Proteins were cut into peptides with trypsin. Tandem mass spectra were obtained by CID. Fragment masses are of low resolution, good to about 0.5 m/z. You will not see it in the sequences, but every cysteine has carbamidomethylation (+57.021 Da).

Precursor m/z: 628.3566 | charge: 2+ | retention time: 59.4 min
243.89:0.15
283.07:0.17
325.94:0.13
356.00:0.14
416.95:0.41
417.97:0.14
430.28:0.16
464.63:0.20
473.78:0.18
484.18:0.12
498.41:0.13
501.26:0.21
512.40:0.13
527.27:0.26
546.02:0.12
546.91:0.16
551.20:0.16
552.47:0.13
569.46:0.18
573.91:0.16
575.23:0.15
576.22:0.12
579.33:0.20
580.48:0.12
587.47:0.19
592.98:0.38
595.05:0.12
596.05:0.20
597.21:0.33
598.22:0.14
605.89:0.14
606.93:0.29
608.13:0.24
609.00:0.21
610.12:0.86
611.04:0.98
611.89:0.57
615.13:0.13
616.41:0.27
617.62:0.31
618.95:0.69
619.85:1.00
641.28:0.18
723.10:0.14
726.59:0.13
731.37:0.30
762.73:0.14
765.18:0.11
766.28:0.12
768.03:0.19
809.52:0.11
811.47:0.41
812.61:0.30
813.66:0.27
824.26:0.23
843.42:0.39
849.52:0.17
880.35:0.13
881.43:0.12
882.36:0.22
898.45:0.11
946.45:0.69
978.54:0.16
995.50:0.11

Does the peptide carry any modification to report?
The answer is no.

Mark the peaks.
356.00 b3-18 | 430.28 y4 | 484.18 b5-18 | 498.41 y10^2 | 527.27 y5 | 597.21 b6-18 | 598.22 b6-18 M+1 | 615.13 b6 | 618.95 prec-18^2 | 641.28 y6 | 811.47 y8 | 882.36 y9 | 978.54 b10-18 or y10-17 | 995.50 y10

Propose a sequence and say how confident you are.
* EMLAGLNPVAIK (99%)

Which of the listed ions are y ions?
y4, y5, y6, y8, y9 and y10.

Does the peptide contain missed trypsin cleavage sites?
No site was missed.

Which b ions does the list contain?
b6.